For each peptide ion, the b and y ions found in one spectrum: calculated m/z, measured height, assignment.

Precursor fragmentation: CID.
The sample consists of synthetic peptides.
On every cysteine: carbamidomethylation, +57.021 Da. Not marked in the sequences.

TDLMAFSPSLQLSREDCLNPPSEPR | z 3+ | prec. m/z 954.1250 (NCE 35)
  [272.172, 2] (y2)
  [330.166, 5] (b3)
  [341.680, 3] (y6++)
  [401.214, 2] (y3)
  [461.206, 3] (b4)
  [532.244, 7] (b5)
  [585.299, 3] (y5)
  [679.312, 9] (b6)
  [682.352, 34] (y6)
  [735.344, 1] (y12++)
  [766.344, 8] (b7)
  [778.860, 2] (y13++)
  [796.395, 10] (y7)
  [835.402, 4] (y14++)
  [838.919, 4] (b15++)
  [863.397, 5] (b8)
  [896.433, 4] (b16++)
  [899.431, 5] (y15++)
  [909.479, 3] (y8)
  [999.489, 4] (y17++)
  [1032.990, 5] (b18++)
  [1048.016, 79] (y18++)
  [1063.513, 3] (b10)
  [1069.510, 3] (y9)
  [1090.012, 29] (b19++)
  [1091.531, 54] (y19++)
  [1138.538, 2] (b20++)
  [1165.066, 100] (y20++)
  [1184.536, 2] (y10)
  [1187.064, 1] (b21++)
  [1191.571, 6] (b11)
  [1200.584, 74] (y21++)
  [1230.580, 2] (b22++)
  [1266.104, 30] (y22++)
  [1295.102, 2] (b23++)
  [1313.579, 1] (y11)
  [1322.646, 5] (y23++)
  [1391.688, 1] (b13)

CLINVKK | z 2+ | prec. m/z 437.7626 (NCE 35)
  [147.113, 11] (y1)
  [274.122, 30] (b2)
  [275.208, 9] (y2)
  [357.747, 2] (y6++)
  [374.276, 6] (y3)
  [387.206, 14] (b3)
  [488.319, 31] (y4)
  [501.249, 5] (b4)
  [600.317, 21] (b5)
  [601.403, 100] (y5)
  [714.487, 6] (y6)
  [728.412, 6] (b6)

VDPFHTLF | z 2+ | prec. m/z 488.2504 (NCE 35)
  [166.086, 15] (y1)
  [215.103, 22] (b2)
  [279.170, 3] (y2)
  [381.203, 100] (y6++)
  [405.711, 22] (b7++)
  [438.716, 3] (y7++)
  [596.283, 4] (b5)
  [664.345, 7] (y5)
  [697.330, 1] (b6)
  [761.398, 53] (y6)
  [810.414, 21] (b7)
  [876.425, 3] (y7)

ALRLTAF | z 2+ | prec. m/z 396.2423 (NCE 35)
  [166.086, 55] (y1)
  [185.128, 5] (b2)
  [237.123, 22] (y2)
  [313.703, 7] (b6++)
  [338.171, 3] (y3)
  [341.230, 6] (b3)
  [451.255, 5] (y4)
  [454.314, 4] (b4)
  [555.361, 27] (b5)
  [607.356, 15] (y5)
  [626.398, 100] (b6)

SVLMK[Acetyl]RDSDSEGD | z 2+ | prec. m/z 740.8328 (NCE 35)
  [300.192, 10] (b3)
  [320.109, 6] (y3)
  [379.223, 2] (b6++)
  [407.141, 21] (y4)
  [431.232, 23] (b4)
  [480.253, 42] (b8++)
  [522.168, 12] (y5)
  [525.720, 4] (y9++)
  [537.766, 9] (b9++)
  [581.282, 17] (b10++)
  [591.241, 22] (y10++)
  [601.338, 16] (b5)
  [609.200, 19] (y6)
  [645.803, 98] (b11++)
  [647.783, 100] (y11++)
  [674.314, 81] (b12++)
  [697.317, 8] (y12++)
  [724.227, 32] (y7)
  [757.439, 34] (b6)
  [872.466, 25] (b7)
  [880.328, 36] (y8)
  [959.498, 42] (b8)
  [1050.433, 32] (y9)
  [1074.525, 65] (b9)
  [1161.557, 25] (b10)
  [1181.474, 30] (y10)
  [1290.599, 7] (b11)
  [1294.558, 14] (y11)

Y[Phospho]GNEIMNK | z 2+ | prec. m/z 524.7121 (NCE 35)
  [261.156, 43] (y2)
  [301.058, 12] (b2)
  [317.665, 1] (y5++)
  [374.687, 6] (y6++)
  [392.196, 100] (y3)
  [403.197, 3] (y7++)
  [415.101, 11] (b3)
  [505.280, 63] (y4)
  [544.144, 59] (b4)
  [634.323, 24] (y5)
  [657.228, 59] (b5)
  [748.366, 14] (y6)
  [788.268, 36] (b6)
  [805.387, 5] (y7)
  [902.311, 32] (b7)

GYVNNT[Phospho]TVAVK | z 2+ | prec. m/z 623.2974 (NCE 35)
  [221.092, 27] (b2)
  [246.181, 11] (y2)
  [259.171, 2] (y5++)
  [317.218, 66] (y3)
  [320.160, 31] (b3)
  [349.678, 3] (y6++)
  [416.287, 13] (y4)
  [434.203, 12] (b4)
  [463.721, 6] (y8++)
  [513.255, 74] (y9++)
  [517.334, 3] (y5)
  [548.246, 13] (b5)
  [594.787, 30] (y10++)
  [698.348, 26] (y6)
  [812.391, 25] (y7)
  [926.434, 100] (y8)
  [929.376, 19] (b8)
  [1000.414, 14] (b9)
  [1025.503, 12] (y9)
  [1099.482, 21] (b10)

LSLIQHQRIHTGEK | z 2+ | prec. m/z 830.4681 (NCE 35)
  [314.207, 5] (b3)
  [333.177, 5] (y3)
  [427.292, 2] (b4)
  [434.225, 22] (y4)
  [553.297, 12] (y9++)
  [555.350, 5] (b5)
  [571.283, 20] (y5)
  [613.859, 10] (b10++)
  [617.326, 5] (y10++)
  [664.383, 17] (b11++)
  [673.868, 12] (y11++)
  [684.367, 34] (y6)
  [692.409, 20] (b6)
  [730.410, 12] (y12++)
  [757.415, 100] (b13++)
  [773.926, 5] (y13++)
  [820.468, 27] (b7)
  [840.469, 15] (y7)
  [968.527, 17] (y8)
  [976.569, 20] (b8)
  [1089.653, 29] (b9)
  [1105.586, 22] (y9)
  [1226.712, 27] (b10)
  [1233.645, 7] (y10)

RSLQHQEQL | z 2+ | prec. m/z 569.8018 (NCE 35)
  [243.145, 4] (b4++)
  [260.160, 2] (y2)
  [357.224, 2] (b3)
  [375.704, 8] (b6++)
  [440.225, 17] (b7++)
  [485.283, 16] (b4)
  [504.254, 100] (b8++)
  [517.262, 4] (y4)
  [622.342, 22] (b5)
  [654.321, 11] (y5)
  [750.401, 15] (b6)
  [782.379, 1] (y6)
  [879.443, 15] (b7)